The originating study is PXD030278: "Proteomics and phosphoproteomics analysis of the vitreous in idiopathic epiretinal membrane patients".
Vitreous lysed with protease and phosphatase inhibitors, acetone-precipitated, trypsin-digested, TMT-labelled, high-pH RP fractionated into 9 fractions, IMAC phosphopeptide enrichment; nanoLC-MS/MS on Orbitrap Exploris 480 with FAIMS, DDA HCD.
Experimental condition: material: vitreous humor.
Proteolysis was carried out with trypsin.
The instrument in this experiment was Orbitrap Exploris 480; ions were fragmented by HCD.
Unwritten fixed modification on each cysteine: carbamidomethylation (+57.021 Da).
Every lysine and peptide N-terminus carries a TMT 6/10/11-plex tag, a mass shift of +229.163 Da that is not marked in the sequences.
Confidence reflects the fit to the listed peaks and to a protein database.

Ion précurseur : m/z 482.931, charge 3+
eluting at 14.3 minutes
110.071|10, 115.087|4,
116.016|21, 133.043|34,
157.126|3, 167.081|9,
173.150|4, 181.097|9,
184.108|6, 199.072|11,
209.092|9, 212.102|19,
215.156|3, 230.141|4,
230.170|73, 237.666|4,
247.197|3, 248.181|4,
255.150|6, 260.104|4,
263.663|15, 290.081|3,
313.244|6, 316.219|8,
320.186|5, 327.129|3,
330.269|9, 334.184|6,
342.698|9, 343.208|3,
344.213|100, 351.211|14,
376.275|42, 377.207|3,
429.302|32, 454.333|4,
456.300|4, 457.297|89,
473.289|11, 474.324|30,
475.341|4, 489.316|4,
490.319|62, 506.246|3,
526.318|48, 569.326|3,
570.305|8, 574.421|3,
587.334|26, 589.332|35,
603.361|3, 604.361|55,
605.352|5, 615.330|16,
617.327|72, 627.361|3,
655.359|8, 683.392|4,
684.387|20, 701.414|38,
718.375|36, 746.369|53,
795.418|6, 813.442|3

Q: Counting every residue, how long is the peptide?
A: 8 residues.

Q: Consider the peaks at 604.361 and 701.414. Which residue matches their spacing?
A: Observed 97.053, residue mass 97.053, matched to proline (P).

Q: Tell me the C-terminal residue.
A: Lysine (K).

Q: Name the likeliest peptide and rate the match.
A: NLCEPNNK, 99%

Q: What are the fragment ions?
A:
imm(C(cam)): 133.04
PN-CO internal: 184.11
PN internal: 212.10
whole tag: 230.17
CE internal: 290.08
a1: 316.22
y4-NH3^2: 342.70
b1: 344.21
y4^2: 351.21
y1: 376.28
a2: 429.30
b2: 457.30
y2-NH3: 473.29
y2: 490.32
y3-NH3: 587.33
a3: 589.33
y3: 604.36
b3: 617.33
y4-NH3: 684.39
y4: 701.41
a4: 718.38
b4: 746.37

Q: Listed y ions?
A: y1, y2, y3 and y4.

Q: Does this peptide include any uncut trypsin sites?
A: Missed sites: 0.